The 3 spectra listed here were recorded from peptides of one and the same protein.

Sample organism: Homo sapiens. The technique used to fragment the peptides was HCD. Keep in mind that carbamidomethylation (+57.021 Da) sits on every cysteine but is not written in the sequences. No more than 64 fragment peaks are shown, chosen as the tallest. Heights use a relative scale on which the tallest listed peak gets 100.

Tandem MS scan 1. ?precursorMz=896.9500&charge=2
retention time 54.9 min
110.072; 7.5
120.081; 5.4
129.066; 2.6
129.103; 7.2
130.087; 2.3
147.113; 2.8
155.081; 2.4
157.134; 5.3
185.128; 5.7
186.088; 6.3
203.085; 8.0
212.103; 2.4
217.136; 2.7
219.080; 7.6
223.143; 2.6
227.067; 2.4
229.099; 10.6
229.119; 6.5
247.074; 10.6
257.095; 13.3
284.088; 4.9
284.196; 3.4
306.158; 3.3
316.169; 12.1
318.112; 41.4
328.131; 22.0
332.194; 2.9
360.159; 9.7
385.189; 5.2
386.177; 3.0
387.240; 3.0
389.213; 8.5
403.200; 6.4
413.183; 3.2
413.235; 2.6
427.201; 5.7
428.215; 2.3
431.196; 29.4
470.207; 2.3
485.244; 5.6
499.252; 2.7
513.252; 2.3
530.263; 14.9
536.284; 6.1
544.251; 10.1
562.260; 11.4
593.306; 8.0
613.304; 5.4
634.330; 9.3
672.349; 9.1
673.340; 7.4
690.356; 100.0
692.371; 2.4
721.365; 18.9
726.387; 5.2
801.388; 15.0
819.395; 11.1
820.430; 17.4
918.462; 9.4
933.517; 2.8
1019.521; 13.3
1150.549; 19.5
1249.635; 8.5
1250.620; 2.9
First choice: IDMALVMTVEPGFGGQK, very high, 99%
Assigned peaks: [(147.113, "y1+"), (332.194, "y3+"), (389.213, "y4+"), (536.284, "y5+"), (593.306, "y6+"), (690.356, "y7+"), (819.395, "y8+"), (918.462, "y9+"), (1019.521, "y10+"), (1150.549, "y11+"), (1249.635, "y12+"), (229.119, "b2+"), (360.159, "b3+"), (431.196, "b4+"), (129.103, "y1-H2O+"), (130.087, "y1-NH3+"), (673.340, "y7-NH3+"), (801.388, "y8-H2O+"), (413.183, "b4-H2O+"), (403.200, "a4+"), (155.081, "int(PG)"), (157.134, "int(AL-CO)"), (185.128, "int(AL)"), (186.088, "int(GQ)"), (203.085, "int(MA)"), (219.080, "int(DM-CO)"), (247.074, "int(DM)"), (284.196, "int(ALV)"), (316.169, "int(MAL)"), (318.112, "int(DMA)"), (544.251, "int(PGFGGQ)"), (120.081, "immonium F")]

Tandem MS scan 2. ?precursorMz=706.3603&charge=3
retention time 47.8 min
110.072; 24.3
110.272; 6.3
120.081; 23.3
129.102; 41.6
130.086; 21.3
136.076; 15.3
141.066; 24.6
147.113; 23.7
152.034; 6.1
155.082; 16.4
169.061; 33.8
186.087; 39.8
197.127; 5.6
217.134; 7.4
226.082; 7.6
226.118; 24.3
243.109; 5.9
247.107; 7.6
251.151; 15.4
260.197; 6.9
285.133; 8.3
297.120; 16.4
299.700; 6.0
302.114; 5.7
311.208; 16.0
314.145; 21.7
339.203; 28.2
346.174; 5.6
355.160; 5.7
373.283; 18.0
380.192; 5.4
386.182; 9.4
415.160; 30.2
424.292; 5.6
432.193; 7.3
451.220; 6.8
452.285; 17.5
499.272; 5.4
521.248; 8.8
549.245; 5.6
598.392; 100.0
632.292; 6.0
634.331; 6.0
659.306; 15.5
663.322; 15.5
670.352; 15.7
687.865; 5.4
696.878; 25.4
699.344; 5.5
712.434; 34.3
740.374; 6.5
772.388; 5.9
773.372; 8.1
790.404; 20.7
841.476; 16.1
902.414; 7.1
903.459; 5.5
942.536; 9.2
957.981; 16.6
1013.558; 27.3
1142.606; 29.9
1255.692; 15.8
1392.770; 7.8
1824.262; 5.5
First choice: ANQYTFHLEATENPGALIK, very high, 99%
Assigned peaks: [(147.113, "y1+"), (260.197, "y2+"), (373.283, "y3+"), (598.392, "y6+"), (299.700, "y6++"), (712.434, "y7+"), (841.476, "y8+"), (942.536, "y9+"), (1013.558, "y10+"), (1142.606, "y11+"), (1255.692, "y12+"), (696.878, "y13++"), (186.087, "b2+"), (314.145, "b3+"), (129.102, "y1-H2O+"), (130.086, "y1-NH3+"), (687.865, "y13-H2O++"), (957.981, "y17-NH3++"), (169.061, "b2-NH3+"), (297.120, "b3-NH3+"), (155.082, "int(PG)"), (226.118, "int(PGA)"), (243.109, "int(NQ)"), (251.151, "int(HL)"), (285.133, "int(FH)"), (339.203, "int(PGAL)"), (380.192, "int(HLE)"), (386.182, "int(TFH)"), (452.285, "int(PGALI)"), (549.245, "int(YTFH)"), (110.072, "immonium H"), (120.081, "immonium F"), (136.076, "immonium Y")]

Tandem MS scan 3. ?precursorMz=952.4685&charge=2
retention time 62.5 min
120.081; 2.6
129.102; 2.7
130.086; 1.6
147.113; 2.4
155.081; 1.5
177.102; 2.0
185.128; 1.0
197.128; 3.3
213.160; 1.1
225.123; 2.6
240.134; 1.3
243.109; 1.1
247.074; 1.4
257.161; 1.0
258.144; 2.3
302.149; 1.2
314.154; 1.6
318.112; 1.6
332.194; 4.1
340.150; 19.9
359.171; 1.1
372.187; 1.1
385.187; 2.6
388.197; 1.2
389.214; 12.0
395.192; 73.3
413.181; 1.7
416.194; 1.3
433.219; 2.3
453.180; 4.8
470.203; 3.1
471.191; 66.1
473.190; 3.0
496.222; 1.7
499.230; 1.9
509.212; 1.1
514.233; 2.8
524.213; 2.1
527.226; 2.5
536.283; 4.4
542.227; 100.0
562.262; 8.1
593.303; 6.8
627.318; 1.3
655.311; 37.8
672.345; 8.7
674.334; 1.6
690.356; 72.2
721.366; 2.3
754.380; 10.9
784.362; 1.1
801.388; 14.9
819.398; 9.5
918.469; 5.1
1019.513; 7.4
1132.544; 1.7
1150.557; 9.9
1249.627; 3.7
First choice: [Gln->pyro-Glu]-QIDMALVMTVEPGFGGQK, very high, 99%
Assigned peaks: [(147.113, "y1+"), (332.194, "y3+"), (389.214, "y4+"), (536.283, "y5+"), (593.303, "y6+"), (690.356, "y7+"), (819.398, "y8+"), (918.469, "y9+"), (1019.513, "y10+"), (1150.557, "y11+"), (1249.627, "y12+"), (225.123, "b2+"), (340.150, "b3+"), (471.191, "b4+"), (542.227, "b5+"), (655.311, "b6+"), (754.380, "b7+"), (129.102, "y1-H2O+"), (130.086, "y1-NH3+"), (257.161, "y2-H2O+"), (258.144, "y2-NH3+"), (372.187, "y4-NH3+"), (801.388, "y8-H2O+"), (1132.544, "y11-H2O+"), (453.180, "b4-H2O+"), (524.213, "b5-H2O+"), (197.128, "a2+"), (514.233, "a5+"), (627.318, "a6+"), (155.081, "int(PG)"), (185.128, "int(AL)"), (213.160, "int(LV)"), (243.109, "int(GGQ)"), (247.074, "int(DM)"), (302.149, "int(PGF)"), (318.112, "int(DMA)"), (359.171, "int(PGFG)"), (416.194, "int(PGFGG)"), (120.081, "immonium F")]

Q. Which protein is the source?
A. Ribulose-phosphate 3-epimerase (RPE, Q96AT9).

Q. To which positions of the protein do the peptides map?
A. ANQYTFHLEATENPGALIK (88-106), QIDMALVMTVEPGFGGQK (134-151), IDMALVMTVEPGFGGQK (135-151).

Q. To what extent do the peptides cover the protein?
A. Sequence coverage: 37/228 residues, 16%.